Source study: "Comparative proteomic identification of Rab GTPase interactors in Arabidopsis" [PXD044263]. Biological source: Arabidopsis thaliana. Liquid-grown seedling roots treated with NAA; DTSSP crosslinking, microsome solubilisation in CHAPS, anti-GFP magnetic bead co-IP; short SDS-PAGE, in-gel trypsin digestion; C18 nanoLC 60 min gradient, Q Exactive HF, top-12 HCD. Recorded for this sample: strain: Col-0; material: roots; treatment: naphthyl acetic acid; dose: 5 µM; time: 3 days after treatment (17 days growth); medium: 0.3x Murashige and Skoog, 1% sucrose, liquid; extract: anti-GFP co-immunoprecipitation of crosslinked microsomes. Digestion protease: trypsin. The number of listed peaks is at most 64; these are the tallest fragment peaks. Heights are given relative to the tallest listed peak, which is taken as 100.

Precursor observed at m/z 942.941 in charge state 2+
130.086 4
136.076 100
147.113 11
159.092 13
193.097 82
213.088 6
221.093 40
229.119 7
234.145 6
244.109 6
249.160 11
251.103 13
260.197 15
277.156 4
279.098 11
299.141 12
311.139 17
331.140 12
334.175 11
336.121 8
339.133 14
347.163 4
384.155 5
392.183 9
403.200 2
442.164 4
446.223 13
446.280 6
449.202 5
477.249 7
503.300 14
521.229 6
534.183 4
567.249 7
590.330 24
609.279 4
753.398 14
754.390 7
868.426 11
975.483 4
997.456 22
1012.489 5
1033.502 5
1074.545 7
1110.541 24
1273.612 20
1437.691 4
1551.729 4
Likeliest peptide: GYLDYYLEDYSGWLK (near certain, 99%)
Formula: C91H121N17O27
Theoretical neutral mass: 1883.8618 Da
Explained intensity: 78%
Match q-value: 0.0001
Precursor neutral mass: 1883.867 Da
Residues the ladder does not order: G1-Y2
Marked peaks: y1 at 147.113, y2 at 260.197, y3 at 446.280, y4 at 503.300, y5 at 590.330, y6 at 753.398, y7 at 868.426, y8 at 997.456, y9 at 1110.541, y10 at 1273.612, y12 at 1551.729, b2 at 221.093, b3 at 334.175, b4 at 449.202, y1-NH3 at 130.086, a2 at 193.097, internal LD at 229.119, internal GW at 244.109, internal YL-CO at 249.160, internal YS at 251.103, internal YL at 277.156, internal DY at 279.098, internal SGW at 331.140, internal YLD at 392.183, internal DYY at 442.164, internal YLED at 521.229, Imm-Y at 136.076, Imm-W at 159.092